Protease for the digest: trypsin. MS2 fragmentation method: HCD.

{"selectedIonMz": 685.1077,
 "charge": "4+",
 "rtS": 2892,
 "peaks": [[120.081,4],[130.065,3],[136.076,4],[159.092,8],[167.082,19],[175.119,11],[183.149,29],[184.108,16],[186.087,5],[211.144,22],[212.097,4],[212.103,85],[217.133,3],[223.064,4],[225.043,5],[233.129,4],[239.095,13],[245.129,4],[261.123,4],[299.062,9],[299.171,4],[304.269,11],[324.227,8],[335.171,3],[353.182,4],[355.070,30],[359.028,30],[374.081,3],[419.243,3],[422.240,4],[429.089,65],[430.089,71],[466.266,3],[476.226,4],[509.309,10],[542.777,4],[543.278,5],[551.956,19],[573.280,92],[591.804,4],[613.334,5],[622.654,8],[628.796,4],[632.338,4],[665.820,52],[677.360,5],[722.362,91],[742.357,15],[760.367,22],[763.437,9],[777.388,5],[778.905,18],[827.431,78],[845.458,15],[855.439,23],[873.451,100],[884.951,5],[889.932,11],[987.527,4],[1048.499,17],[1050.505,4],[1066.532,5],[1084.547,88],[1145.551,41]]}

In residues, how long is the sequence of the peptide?
The peptide has 24 residues.

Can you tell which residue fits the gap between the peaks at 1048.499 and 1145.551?
They sit 97.052 apart, and that matches proline (P) (residue mass 97.053).

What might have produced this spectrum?
FPYPPGTLPNPLLGQPPHEHEMLR, 99%

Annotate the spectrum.
120.08 -> Imm-F, 136.08 -> Imm-Y, 175.12 -> y(1), 183.15 -> int(LP-CO), 184.11 -> int(PN-CO), 186.09 -> int(GQ), 211.14 -> int(LP), 212.10 -> int(PN), 217.13 -> a(2), 233.13 -> int(PY-CO), 245.13 -> b(2), 261.12 -> int(PY), 299.17 -> int(LGQ), 324.23 -> int(PLL), 353.18 -> int(PPGT), 419.24 -> y(3), 422.24 -> int(LPNP), 466.27 -> int(PPGTL), 476.23 -> y(7)++, 509.31 -> int(PLLGQ), 551.96 -> y(14)+++, 573.28 -> y(9)++, 628.80 -> y(10)-NH3++, 665.82 -> y(11)++, 722.36 -> y(12)++, 742.36 -> b(7)-H2O, 760.37 -> b(7), 778.91 -> y(13)++, 827.43 -> y(14)++, 845.46 -> a(8), 855.44 -> b(8)-H2O, 873.45 -> b(8), 1048.50 -> y(8), 1066.53 -> b(10)-H2O, 1084.55 -> b(10), 1145.55 -> y(9)